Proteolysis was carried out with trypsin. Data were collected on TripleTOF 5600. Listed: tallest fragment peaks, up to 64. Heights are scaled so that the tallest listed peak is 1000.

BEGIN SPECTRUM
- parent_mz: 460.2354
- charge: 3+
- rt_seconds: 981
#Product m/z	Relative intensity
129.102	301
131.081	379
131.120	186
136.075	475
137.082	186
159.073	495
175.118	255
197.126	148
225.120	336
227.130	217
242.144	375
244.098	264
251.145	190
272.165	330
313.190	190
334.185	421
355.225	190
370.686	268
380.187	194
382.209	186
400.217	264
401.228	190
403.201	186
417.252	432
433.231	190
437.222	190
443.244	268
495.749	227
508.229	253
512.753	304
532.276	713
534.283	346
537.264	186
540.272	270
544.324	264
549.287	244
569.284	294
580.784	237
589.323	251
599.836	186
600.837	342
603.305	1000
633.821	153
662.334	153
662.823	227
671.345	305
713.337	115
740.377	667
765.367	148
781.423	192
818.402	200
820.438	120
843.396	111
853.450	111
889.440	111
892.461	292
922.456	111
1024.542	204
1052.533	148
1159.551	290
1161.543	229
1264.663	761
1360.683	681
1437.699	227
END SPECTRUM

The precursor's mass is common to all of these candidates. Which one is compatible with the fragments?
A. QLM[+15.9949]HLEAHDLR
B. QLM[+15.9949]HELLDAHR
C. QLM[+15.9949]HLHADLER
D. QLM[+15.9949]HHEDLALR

C: QLM[+15.9949]HLHADLER. Count of matched b and y ions: 5 for A, 3 for B, 8 for C and 3 for D.

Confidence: confident, 99%
Fragment matches: y1 (175.118), y3 (417.252), y4 (532.276), y5 (603.305), y6 (740.377), y6(2+) (370.686), y7 (853.450), y9(2+) (569.284), y3-NH3 (400.217), b2-NH3 (225.120), b4-H2O (508.229), b6-NH3(2+) (380.187)